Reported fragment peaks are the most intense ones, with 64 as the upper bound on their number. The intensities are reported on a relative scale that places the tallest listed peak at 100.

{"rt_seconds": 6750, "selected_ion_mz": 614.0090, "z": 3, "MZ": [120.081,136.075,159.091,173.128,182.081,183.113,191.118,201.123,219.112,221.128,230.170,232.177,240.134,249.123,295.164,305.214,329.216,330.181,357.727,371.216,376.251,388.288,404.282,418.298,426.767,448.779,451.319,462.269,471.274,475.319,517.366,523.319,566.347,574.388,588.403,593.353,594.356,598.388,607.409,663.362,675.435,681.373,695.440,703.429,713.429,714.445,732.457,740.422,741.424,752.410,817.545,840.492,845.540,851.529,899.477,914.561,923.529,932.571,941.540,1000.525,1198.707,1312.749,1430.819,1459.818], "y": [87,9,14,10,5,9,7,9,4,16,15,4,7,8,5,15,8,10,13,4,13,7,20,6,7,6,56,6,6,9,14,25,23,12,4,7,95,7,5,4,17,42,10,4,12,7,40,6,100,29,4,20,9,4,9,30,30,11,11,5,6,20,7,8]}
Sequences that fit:
* (tmtpro)-AFAFVTFADDK(tmtpro) (firm)
Mods: a TMTpro tag on the N-terminus and a TMTpro tag on K11
Elemental formula: C75[13C]14H132N14[15N]4O23
Theoretical neutral mass: 1839.0064 Da
Error: -0.7 ppm
Intensity explained: 62%
Species: Mus musculus
Measured neutral mass: 1839.005 Da
Marked peaks: y1 451.319; y2 566.347; y3 681.373; y4 752.410; y5 899.477; y6 1000.525; b1 376.251; b2 523.319; b3 594.356; b4 741.424; b5 840.492; b6 941.540; y3-18 663.362; b6-18 923.529; a4 713.429; internal-VT-28 173.128; internal-VT-18 183.113; internal-FA-28 191.118; internal-VT 201.123; internal-FA 219.112; internal-TF-28 221.128; internal-TF 249.123; immonium F 120.081; cleaved tag 305.214

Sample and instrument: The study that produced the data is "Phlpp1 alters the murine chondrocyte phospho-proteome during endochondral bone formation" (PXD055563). The sample was sourced from Mus musculus. Conditions of this sample: material: chondrocytes; extract: total protein (unenriched); fraction: 05. Proteolysis: trypsin. Measurements were performed with Orbitrap Fusion Lumos as the instrument.